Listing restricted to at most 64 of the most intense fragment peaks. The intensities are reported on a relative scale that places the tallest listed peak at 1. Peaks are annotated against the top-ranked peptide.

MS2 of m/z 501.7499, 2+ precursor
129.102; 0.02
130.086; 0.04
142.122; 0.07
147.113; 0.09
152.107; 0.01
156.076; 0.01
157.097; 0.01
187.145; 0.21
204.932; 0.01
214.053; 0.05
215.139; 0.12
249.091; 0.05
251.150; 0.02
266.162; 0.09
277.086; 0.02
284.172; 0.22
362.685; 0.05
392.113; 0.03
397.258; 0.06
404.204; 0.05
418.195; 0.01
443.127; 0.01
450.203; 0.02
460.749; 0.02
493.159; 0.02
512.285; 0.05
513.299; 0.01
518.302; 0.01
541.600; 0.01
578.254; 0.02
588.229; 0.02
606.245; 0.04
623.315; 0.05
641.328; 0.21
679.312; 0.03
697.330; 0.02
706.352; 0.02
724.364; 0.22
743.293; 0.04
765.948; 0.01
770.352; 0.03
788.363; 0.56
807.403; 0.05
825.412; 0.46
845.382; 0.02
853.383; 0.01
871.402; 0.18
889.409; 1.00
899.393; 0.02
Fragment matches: y1-H2O+ (129.102); y1-NH3+ (130.086); y1+ (147.113); a2+ (187.145); b2+ (215.139); TM(ox) internal (249.091); IH internal (251.150); y2-H2O+ (266.162); M(ox)E internal (277.086); y2+ (284.172); M(ox)ED internal (392.113); y3+ (397.258); TM(ox)ED internal (493.159); y4+ (512.285); a5+ (578.254); b5-H2O+ (588.229); b5+ (606.245); y5-H2O+ (623.315); y5+ (641.328); y6-CH4SO+ (724.364); y6-H2O+ (770.352); y6+ (788.363); y7-CH4SO+ (825.412); y7-H2O+ (871.402); y7+ (889.409)
Putative IDs:
1. ITM(ox)EDIHK | 0.99
Formula: C42H71N11O15S; Calculated mass: 1001.4852 Da; Intensity explained: 87%; Stretches of unproven order: none

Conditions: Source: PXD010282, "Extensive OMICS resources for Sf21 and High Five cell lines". Species listed for the study: Spodoptera frugiperda and Trichoplusia ni. The sample: strain: High Five; material: cells; extract: tryptic peptides, high pH reversed-phase prefractionated; method: MaxQuant Andromeda peak list, HCD FTMS. Digestion of the proteins employed trypsin. Note that fragments of known charge are reported as if singly charged.